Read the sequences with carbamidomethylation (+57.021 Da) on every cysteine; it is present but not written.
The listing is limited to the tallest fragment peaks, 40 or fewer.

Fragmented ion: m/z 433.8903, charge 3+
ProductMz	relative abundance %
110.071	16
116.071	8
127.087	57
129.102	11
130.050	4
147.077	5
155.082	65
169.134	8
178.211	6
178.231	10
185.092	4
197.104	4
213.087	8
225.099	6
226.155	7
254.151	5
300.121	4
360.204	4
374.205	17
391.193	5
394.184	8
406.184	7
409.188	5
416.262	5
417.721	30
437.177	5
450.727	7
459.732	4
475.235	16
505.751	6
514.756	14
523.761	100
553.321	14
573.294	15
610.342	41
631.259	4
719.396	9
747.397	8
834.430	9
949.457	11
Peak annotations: 147.077 is y1 +Q, 416.262 is y3 +RI, 553.321 is y4 +H, 610.342 is y5 +G, 747.397 is y6 +H, 374.205 is y6++, 834.430 is y7 +S, 417.721 is y7++, 949.457 is y8 +D, 475.235 is y8++, 523.761 is y9++ +P, 573.294 is y10++ +V, 155.082 is b2 +GP, 254.151 is b3 +V, 130.050 is y1-NH3, 514.756 is y9-H2O++, 127.087 is a2, 226.155 is a3, 185.092 is internal-PD-CO, 197.104 is internal-SH-CO, 213.087 is internal-PD, 225.099 is internal-SH, 300.121 is internal-PDS, 437.177 is internal-PDSH, 631.259 is internal-PDSHGH, 110.071 is Imm-H
Possible identities:
* GPVPDSHGHRIQ (prob. 0.99)
Modified residues: none; Calculated monoisotopic mass: 1298.6480 Da; Precursor error: +0.8 ppm; Backbone bonds with an ion: 9 of 11; Stretches of unproven order: G1-P2, R10-I11

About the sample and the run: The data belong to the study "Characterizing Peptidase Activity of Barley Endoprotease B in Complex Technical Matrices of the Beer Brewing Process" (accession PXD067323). Organisms in this study: Hordeum vulgare subsp. vulgare and Komagataella phaffii. The peptides were measured without protease digestion. Spectra were recorded on Orbitrap Fusion Lumos using HCD fragmentation.